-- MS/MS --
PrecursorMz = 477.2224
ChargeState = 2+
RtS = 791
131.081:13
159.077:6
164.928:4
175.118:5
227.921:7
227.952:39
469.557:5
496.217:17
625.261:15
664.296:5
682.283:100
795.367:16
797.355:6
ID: SAIGEGM(+31.99)TR
Confidence: 85%
Lower-ranked matches: none of these (15%)
PTMs: dioxidation on M7 | Precursor error: +1.9 ppm | Bonds covered: 5 of 8
Explained peaks:
131.081 → a2
159.077 → b2
175.118 → y1
496.217 → y4
625.261 → y5
682.283 → y6
795.367 → y7

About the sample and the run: Species in the dataset: Mus musculus and Heterocephalus glaber. Sample details: extract: in-gel tryptic digest. Peptides were generated by digestion with trypsin. Acquisition details: instrument Orbitrap Exploris 480, fragmentation HCD.